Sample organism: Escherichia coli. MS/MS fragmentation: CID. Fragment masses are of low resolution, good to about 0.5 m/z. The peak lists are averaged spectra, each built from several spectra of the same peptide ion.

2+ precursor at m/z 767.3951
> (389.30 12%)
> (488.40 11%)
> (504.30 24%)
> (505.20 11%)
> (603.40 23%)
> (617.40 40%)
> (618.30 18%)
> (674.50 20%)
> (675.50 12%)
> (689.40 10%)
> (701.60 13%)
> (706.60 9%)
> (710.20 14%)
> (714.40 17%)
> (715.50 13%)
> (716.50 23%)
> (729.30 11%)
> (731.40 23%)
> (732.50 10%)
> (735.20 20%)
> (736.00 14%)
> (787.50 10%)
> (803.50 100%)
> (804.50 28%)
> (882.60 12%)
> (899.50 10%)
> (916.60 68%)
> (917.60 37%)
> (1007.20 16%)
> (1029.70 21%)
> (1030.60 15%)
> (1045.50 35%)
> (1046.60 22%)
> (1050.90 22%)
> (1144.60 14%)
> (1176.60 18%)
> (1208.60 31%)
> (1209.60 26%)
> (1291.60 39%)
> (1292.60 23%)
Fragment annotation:
389.30,y3+
504.30,y4+
617.40,y5+
716.50,y6+
803.50,y7+
916.60,y8+
1029.70,y9+
1176.60,y10+
1291.60,y11+
505.20,b4+
618.30,b5+
731.40,b6+
1030.60,b9+
701.60,y12-H2O++
714.40,b6-NH3+
899.50,b8-H2O+
732.50,b6+ 13C
804.50,y7+ 13C
917.60,y8+ 13C
1292.60,y11+ 13C
Putative IDs:
#1 NQDM(+15.99)LLSVLDLEK | very strong
Chemical formula: C65H112N16O24S
Monoisotopic mass: 1532.7756 Da
Explained intensity: 61%
Bonds covered: 9 of 12
Protein match: UPF0053 inner membrane protein YfjD (yfjD, P37908)
Organism: Escherichia coli
Order taken from the database: N1-Q2, L11-K13